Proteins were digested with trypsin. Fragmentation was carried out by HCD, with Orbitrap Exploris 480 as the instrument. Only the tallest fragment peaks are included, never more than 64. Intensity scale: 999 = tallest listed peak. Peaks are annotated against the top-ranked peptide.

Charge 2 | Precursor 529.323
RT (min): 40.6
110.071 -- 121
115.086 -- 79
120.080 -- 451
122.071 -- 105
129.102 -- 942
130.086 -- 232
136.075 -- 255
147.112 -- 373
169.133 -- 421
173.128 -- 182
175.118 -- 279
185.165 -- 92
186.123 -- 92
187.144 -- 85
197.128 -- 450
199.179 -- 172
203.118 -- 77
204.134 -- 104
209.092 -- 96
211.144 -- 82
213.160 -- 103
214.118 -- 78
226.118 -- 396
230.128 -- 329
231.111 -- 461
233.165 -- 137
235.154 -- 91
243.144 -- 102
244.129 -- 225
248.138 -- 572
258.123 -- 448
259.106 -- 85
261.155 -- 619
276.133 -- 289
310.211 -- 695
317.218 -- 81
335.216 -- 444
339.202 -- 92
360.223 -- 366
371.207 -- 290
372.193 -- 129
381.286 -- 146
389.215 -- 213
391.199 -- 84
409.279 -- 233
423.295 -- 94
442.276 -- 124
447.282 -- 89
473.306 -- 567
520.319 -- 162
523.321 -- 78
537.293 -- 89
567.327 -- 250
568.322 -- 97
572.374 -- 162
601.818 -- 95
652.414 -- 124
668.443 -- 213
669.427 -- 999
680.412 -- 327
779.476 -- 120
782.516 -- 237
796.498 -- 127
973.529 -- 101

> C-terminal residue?
Residue: lysine (K).

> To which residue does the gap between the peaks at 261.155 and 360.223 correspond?
Peak-to-peak difference 99.068; matches valine (V), residue mass 99.068.

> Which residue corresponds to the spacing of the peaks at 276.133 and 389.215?
Subtraction gives 113.082, which matches the residue mass of leucine or isoleucine (L/I) (113.084).

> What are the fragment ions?
* 120.080 = imm. F
* 129.102 = y1-H2O
* 130.086 = y1-NH3
* 147.112 = y1
* 169.133 = int(PV-CO)
* 185.165 = int(VL-CO)
* 186.123 = int(VN-CO)
* 197.128 = int(PV)
* 211.144 = int(LP)
* 213.160 = int(VL)
* 214.118 = int(VN)
* 243.144 = y2-H2O
* 244.129 = y2-NH3
* 248.138 = a2
* 258.123 = b2-H2O
* 259.106 = b2-NH3
* 261.155 = y2
* 276.133 = b2
* 310.211 = int(LPV)
* 335.216 = y6 2+
* 360.223 = y3
* 371.207 = b3-H2O
* 372.193 = b3-NH3
* 389.215 = b3
* 409.279 = int(PVLV)
* 423.295 = int(LPVL)
* 473.306 = y4
* 520.319 = precursor-H2O 2+
* 523.321 = int(PVLVN)
* 567.327 = b5-H2O
* 572.374 = y5
* 669.427 = y6
* 680.412 = b6-H2O
* 779.476 = b7-H2O
* 782.516 = y7

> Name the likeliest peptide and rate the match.
QFLPVLVNK
Probability correct: 99%